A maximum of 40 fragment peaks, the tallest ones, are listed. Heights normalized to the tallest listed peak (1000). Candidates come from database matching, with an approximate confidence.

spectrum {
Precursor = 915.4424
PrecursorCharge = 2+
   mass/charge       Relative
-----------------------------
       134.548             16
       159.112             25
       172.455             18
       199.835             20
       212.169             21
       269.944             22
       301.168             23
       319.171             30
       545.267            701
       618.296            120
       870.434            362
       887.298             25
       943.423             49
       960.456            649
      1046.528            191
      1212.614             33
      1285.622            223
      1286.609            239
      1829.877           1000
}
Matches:
- RAQFDAGVDPLDPESGR, probability 0.90
PTMs: none
Formula: C77H120N24O28
Calculated monoisotopic mass: 1828.8704 Da
Intensity explained: 83%
Source protein: DnaJ homolog subfamily C member 3 (LOC113493013, A0A7E5VE52)
Protein positions: 449-465
Taxon: Trichoplusia ni
Neutral mass: 1828.870 Da
Peak assignments: {"319.17": "y3", "545.27": "y5", "618.30": "b5", "870.43": "y8", "943.42": "b9-NH3", "960.46": "b9", "1285.62": "b12", "1829.88": "parent"}

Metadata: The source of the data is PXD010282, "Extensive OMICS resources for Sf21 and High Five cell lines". Species in the dataset: Spodoptera frugiperda and Trichoplusia ni. Sample details: strain: High Five; material: cells; extract: tryptic peptides, high pH reversed-phase prefractionated; method: MaxQuant Andromeda peak list, HCD FTMS. The digest was prepared with trypsin. Note that fragments of known charge are reported as if singly charged.